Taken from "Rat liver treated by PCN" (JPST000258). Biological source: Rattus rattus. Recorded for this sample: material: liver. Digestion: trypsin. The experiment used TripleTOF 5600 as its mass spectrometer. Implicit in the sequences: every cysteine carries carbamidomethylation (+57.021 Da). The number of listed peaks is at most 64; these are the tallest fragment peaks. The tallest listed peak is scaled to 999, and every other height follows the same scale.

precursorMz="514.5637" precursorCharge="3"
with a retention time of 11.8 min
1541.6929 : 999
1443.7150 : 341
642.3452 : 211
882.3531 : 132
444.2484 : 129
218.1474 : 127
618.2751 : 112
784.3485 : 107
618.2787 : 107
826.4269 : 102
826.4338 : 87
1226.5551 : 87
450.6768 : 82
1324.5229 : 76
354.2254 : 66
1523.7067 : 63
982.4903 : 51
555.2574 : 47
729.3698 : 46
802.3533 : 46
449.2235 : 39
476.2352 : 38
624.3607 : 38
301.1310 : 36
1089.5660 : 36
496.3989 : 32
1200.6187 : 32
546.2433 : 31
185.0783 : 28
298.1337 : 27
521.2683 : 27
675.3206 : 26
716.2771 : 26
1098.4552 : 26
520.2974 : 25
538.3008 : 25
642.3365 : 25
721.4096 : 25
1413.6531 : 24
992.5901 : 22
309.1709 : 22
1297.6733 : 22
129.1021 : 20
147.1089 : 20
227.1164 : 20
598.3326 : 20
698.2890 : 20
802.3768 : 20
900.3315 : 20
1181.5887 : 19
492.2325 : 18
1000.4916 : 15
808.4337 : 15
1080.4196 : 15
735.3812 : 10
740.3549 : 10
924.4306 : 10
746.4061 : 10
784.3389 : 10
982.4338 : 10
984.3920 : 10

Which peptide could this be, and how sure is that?
KRS[+79.9663]PS[+79.9663]PSPTPEAK [very high, 98%]

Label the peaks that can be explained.
218.1474,y2
444.2484,y4
642.3452,y6
729.3698,y7
826.4338,y8
900.3315,b7
450.6768,b7 2+
1098.4552,b9
1324.5229,b11
698.2890,b12 2+
129.1021,y1-H2O
808.4337,y8-H2O
354.2254,b3-H3PO4
618.2751,b5-H3PO4
802.3533,b7-H3PO4
1080.4196,b9-H2O
1226.5551,b11-H3PO4